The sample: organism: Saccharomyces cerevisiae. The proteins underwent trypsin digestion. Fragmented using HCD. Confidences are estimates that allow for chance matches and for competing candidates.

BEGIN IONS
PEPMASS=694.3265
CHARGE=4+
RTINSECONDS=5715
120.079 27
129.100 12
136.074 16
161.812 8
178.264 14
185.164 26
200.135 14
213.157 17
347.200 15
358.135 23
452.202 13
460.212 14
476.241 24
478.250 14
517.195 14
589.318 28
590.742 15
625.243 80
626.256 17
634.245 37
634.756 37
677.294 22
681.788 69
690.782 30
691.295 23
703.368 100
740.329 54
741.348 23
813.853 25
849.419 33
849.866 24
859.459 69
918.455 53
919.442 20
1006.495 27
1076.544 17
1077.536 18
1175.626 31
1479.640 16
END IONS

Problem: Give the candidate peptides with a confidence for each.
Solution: DVHDGHEENFSIVFAAM(+15.99)GVNLETAR (secure)

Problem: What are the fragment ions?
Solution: imm. F = 120.079 | IV-CO internal = 185.164 | IV internal = 213.157 | y3 = 347.200 | y4 = 476.241 | b9 2+ = 517.195 | y5 = 589.318 | b10 2+ = 590.742 | b11-H2O 2+ = 625.243 | b11 2+ = 634.245 | b12-H2O 2+ = 681.788 | b12 2+ = 690.782 | b19 3+ = 691.295 | y6 = 703.368 | b13 2+ = 740.329 | b14 2+ = 813.853 | y8 = 859.459 | y17-H2O 2+ = 919.442 | y9 = 1006.495 | y10 = 1077.536 | b13 = 1479.640

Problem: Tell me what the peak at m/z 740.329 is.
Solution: mz=740.329; ion=b13 2+; description=the first 13 residues (DVHDGHEENFSIV), charge 2+